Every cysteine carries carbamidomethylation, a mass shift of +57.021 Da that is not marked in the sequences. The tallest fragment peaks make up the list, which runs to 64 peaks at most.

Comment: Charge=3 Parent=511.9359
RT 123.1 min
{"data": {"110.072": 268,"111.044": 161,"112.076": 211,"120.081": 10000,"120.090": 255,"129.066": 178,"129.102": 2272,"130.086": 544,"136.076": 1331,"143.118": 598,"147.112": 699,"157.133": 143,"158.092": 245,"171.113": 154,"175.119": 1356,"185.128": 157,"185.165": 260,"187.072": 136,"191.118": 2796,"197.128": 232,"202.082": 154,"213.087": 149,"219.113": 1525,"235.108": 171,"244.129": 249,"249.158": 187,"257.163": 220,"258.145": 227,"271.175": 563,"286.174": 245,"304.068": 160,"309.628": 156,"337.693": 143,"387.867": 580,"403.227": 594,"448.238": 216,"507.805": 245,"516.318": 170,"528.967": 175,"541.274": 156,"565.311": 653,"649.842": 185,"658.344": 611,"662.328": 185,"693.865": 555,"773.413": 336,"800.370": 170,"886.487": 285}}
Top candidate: FAADDKLEQIGAQK
Est. probability: 99%
Not ruled out: none close
Monoisotopic mass: 1532.7835 Da; Mass error: +1.6 ppm; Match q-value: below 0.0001; Protein: Meiosis-specific nuclear structural protein 1 (TRIADDRAFT_24298, B3RU35); Precursor neutral mass: 1532.786 Da
Peaks accounted for: {"y(1)": 147.112, "y(4)": 403.227, "y(5)": 516.318, "y(7)": 773.413, "y(8)": 886.487, "y(9)(2+)": 507.805, "y(10)(2+)": 565.311, "y(12)(2+)": 658.344, "y(13)(2+)": 693.865, "b(2)": 219.113, "y(1)-H2O": 129.102, "y(1)-NH3": 130.086, "y(2)-NH3": 258.145, "y(12)-NH3(2+)": 649.842, "a(2)": 191.118, "int. GA": 129.066, "int. IG-CO": 143.118, "int. IG": 171.113, "int. AD": 187.072, "int. DK": 244.129, "imm. F": 120.081}

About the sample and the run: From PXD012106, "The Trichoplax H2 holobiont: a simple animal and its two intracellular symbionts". The sample is from Trichoplax sp. H2. The sample: material: whole animals. Digestion of the proteins employed trypsin. Peptides were fragmented with HCD and the spectra were recorded on Q Exactive.